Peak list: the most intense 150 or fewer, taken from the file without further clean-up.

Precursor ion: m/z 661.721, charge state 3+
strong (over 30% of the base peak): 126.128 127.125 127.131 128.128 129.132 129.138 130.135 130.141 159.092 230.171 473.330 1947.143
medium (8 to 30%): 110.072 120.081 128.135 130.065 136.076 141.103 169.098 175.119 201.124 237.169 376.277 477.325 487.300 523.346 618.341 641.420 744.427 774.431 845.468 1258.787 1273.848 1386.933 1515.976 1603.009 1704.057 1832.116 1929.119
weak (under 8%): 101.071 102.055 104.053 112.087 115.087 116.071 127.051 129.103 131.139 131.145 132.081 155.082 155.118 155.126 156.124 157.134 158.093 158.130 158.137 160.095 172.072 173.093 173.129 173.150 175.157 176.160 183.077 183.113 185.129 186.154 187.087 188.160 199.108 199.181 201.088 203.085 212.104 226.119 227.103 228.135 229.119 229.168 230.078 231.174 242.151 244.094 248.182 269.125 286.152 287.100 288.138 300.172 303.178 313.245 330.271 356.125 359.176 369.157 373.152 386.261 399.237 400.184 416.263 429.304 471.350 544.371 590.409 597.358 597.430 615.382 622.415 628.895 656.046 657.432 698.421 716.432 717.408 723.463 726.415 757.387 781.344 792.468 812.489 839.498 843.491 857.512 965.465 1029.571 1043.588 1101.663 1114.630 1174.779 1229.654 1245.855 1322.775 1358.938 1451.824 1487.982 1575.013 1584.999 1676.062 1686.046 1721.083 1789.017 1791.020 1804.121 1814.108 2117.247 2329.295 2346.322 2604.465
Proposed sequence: EAWK[TMT6plex]IWADIPAPK[TMT6plex] - 99%
Calculated mass: 1982.1395 Da; Organism: Homo sapiens
Peak labels: y1 (376.277); y2 (473.330); y2++ (237.169); y3 (544.371); y4 (641.420); b2 (201.088); b4 (744.427); b5 (857.512); b6 (1043.588); b7 (1114.630); b8 (1229.654); b2-H2O (183.077); b3-H2O (369.157); b4-H2O (726.415); b5-H2O (839.498); a1 (102.055); a2 (173.093); a3 (359.176); a4 (716.432); parent-NH3+++ (656.046); int. WAD (373.152); int. AWK[TMT6plex] (615.382); int. WK[TMT6plex]I (657.432); Imm-W (159.092); intact tag (230.171); reporter (126.128); reporter (127.125); reporter (127.131); reporter (128.128); reporter (128.135); reporter (129.132); reporter (129.138); reporter (130.135); reporter (130.141); reporter (131.139); reporter (131.145); Imm-W 13C (160.095); intact tag 13C (231.174)

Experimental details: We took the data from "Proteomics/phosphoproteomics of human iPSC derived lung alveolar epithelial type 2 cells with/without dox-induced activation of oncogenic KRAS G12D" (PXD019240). Origin (species): Homo sapiens. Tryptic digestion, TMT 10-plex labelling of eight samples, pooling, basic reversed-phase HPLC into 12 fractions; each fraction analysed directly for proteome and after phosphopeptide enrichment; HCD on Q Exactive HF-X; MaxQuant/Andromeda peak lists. Experimental condition: strain: iPSC line with NKX2-1 GFP and SFTPC tdTomato reporters; material: iPSC-derived alveolar epithelial type 2 cells; genotype: doxycycline-inducible KRAS G12D in AAVS1; extract: whole proteome; tmt mix: doxycycline vs vehicle. Peptides were generated by digestion with trypsin. Instrument: Q Exactive HF-X. Multiply charged fragments may be listed at their singly charged m/z, since the data were charge-deconvoluted.